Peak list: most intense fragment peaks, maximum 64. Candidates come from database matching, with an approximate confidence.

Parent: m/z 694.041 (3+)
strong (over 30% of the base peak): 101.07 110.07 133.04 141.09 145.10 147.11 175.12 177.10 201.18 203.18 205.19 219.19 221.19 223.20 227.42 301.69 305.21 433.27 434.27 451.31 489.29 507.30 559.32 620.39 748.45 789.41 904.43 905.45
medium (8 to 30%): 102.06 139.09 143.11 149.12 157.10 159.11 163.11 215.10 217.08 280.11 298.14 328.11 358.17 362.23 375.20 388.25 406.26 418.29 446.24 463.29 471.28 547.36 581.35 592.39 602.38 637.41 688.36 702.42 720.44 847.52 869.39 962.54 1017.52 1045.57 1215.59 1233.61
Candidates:
* (itraq8)-TTLQVDTLN(deam)TELAAER: high
Bond coverage: 14 of 15
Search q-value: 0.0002
Labelled peaks: 101.07 is imm Q, 102.06 is imm E, 175.12 is y1, 358.17 is y3-NH3, 375.20 is y3, 406.26 is b1, 446.24 is y4, 489.29 is b2-H2O, 507.30 is b2, 559.32 is y5, 592.39 is a3, 602.38 is b3-H2O, 620.39 is b3, 688.36 is y6, 748.45 is b4, 789.41 is y7, 847.52 is b5, 904.43 is y8, 962.54 is b6, 1017.52 is y9, 1045.57 is b7-H2O, 1215.59 is y11-H2O

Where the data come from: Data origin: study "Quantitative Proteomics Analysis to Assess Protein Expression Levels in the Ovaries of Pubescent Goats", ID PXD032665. The sample was prepared from Capra hircus. The sample: strain: Anhui white goat; material: ovary; itraq mix: prepubertal and pubertal ovaries. Proteins were digested with trypsin. The instrument was Q Exactive HF.